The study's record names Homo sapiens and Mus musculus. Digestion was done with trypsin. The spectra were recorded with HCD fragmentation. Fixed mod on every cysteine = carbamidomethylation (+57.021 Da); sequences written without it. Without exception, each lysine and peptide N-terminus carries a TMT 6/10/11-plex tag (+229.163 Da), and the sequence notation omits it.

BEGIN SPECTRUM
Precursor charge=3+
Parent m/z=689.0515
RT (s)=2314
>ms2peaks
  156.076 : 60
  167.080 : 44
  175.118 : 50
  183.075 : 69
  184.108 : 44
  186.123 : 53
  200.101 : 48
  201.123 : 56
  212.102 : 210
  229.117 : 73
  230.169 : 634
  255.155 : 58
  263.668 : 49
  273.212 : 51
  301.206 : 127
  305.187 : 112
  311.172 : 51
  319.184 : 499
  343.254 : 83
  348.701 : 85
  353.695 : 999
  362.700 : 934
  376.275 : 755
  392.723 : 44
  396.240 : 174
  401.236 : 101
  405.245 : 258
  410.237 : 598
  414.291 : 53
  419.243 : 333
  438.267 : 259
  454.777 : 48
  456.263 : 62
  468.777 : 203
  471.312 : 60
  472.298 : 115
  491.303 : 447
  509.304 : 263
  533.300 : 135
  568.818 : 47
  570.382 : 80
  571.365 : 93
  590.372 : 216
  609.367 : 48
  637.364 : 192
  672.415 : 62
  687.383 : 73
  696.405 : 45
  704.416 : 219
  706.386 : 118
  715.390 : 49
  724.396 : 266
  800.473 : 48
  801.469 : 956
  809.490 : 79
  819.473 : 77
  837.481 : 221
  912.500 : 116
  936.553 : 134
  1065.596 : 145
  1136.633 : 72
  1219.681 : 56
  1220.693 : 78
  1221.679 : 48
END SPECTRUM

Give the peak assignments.
376.275 = y1, 491.303 = y2, 590.372 = y3, 704.416 = y4, 801.469 = y5, 401.236 = y5²⁺, 301.206 = b1, 438.267 = b2, 509.304 = b3, 255.155 = b3²⁺, 637.364 = b4, 319.184 = b4²⁺, 724.396 = b5, 362.700 = b5²⁺, 837.481 = b6, 419.243 = b6²⁺, 936.553 = b7, 468.777 = b7²⁺, 1065.596 = b8, 533.300 = b8²⁺, 1136.633 = b9, 568.818 = b9²⁺, 687.383 = y4-NH3, 392.723 = y5-NH3²⁺, 912.500 = y6-NH3, 456.263 = y6-H2O²⁺, 706.386 = b5-H2O, 353.695 = b5-H2O²⁺, 819.473 = b6-H2O, 410.237 = b6-H2O²⁺, 273.212 = a1, 609.367 = a4, 696.405 = a5, 184.108 = internal-PN-CO, 200.101 = internal-AQ, 201.123 = internal-SL, 212.102 = internal-PN, 229.117 = internal-VE, 311.172 = internal-PNV, 230.169 = intact tag

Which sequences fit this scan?
AHAQSLVEAQPNVDK
Match confidence: 99%

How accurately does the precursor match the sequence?
Theoretical m/z = 689.0529, thus error = -2.1 ppm.

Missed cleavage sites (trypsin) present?
It has none.